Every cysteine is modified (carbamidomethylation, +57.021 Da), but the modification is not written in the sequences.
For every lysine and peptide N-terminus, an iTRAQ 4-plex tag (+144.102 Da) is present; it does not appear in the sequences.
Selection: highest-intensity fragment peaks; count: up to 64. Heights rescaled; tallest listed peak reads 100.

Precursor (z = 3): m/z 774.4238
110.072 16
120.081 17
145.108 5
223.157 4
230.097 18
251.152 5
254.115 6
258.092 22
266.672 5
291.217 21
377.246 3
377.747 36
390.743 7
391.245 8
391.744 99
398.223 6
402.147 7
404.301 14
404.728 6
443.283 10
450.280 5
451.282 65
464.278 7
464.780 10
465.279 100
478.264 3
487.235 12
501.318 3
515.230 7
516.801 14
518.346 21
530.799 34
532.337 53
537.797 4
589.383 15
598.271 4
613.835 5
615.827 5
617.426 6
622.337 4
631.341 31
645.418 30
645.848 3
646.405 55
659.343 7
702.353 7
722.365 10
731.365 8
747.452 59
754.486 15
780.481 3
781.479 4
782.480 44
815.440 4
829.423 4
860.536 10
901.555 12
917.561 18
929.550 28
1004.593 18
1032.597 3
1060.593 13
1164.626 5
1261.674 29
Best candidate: KDIHFMPCSGLTGANLK (confidence 70%); else KDIHFMPCSGLTGANIK (confidence 25%)
Mass alone cannot separate the I and L versions.
Assignments for the first candidate:
* 465.28 = b5++
* 391.74 = b4++
* 747.45 = y6+
* 646.41 = y5+
* 532.34 = b2+
* 782.48 = b4+
* 530.80 = b6++
* 631.34 = y11++
* 645.42 = b3+
* 1261.67 = y11+
* 929.55 = b5+
* 258.09 = internal-PC
* 518.35 = y3+
* 291.22 = y1+
* 230.10 = internal-PC-CO
* 917.56 = y8+
* 1004.59 = y9+
* 120.08 = imm(F)
* 110.07 = imm(H)
* 754.49 = a4+
* 589.38 = y4+
* 404.30 = y2+
* 1060.59 = b6+
* 901.56 = a5+
* 722.37 = b10-H2O++
* 860.54 = y7+
* 731.37 = b10++
* 402.15 = internal-PCSG
* 659.34 = b8++
* 515.23 = internal-PCSGL
* 617.43 = a3+
* 398.22 = internal-IHF
* 1164.63 = y10+
* 251.15 = internal-IH
* 266.67 = b2++
* 450.28 = y8-H2O++
* 622.34 = y11-H2O++
* 223.16 = internal-IH-CO
* 829.42 = b12-H2O++
* 501.32 = y3-NH3+
* 1032.60 = a6+

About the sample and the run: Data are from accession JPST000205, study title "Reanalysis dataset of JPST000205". Species sampled: Homo sapiens. Cleaved with trypsin. Mass spectrometer: LTQ Orbitrap Velos.